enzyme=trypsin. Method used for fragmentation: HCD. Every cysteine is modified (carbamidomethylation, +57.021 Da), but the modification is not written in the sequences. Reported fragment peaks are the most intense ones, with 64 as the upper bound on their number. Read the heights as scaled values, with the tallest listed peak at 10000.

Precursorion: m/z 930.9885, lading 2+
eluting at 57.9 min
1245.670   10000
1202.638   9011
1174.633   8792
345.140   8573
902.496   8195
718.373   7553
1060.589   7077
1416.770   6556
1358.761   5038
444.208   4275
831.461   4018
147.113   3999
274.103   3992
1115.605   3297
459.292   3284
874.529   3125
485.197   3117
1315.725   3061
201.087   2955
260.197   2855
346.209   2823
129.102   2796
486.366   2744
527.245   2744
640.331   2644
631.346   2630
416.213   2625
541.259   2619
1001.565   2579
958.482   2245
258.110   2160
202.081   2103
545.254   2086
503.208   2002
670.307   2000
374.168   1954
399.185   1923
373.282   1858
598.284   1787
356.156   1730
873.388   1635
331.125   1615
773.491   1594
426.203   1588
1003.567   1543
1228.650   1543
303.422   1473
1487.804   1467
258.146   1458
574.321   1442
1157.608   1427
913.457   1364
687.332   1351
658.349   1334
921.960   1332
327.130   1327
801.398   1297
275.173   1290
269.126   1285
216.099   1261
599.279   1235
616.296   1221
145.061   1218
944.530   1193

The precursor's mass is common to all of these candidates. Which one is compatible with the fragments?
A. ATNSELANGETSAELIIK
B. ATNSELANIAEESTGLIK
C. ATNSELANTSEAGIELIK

Answer: A
Totals of matched b and y ions: 15 for A, 12 for B and 12 for C.

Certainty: high, 90%
Marked peaks:
mz,ion
129.102,y1-H2O
147.113,y1
260.197,y2
269.126,b3-H2O
331.125,internal-NSE
356.156,b4-H2O
373.282,y3
374.168,b4
485.197,b5-H2O
486.366,y4
503.208,b5
598.284,b6-H2O
616.296,b6
670.307,b7-NH3
687.332,b7
874.529,y8
1003.567,y9
1060.589,y10
1157.608,y11-NH3
1174.633,y11
1228.650,y12-NH3
1245.670,y12
1358.761,y13
1487.804,y14
Likely interfering peptide: SGEAVTLSNVAISGDIAQK, 2+, precursor 930.49. Ions: b2 145.061, b3 274.103, y2 275.173, b4 345.140, y3 346.209, b5 444.208, y4 459.292, b6 545.254, y5 574.321, y6 631.346, y7 718.373, y8 831.461, y9 902.496, b10 958.482, y10 1001.565, y11 1115.605, y12 1202.638, y13 1315.725, y14 1416.770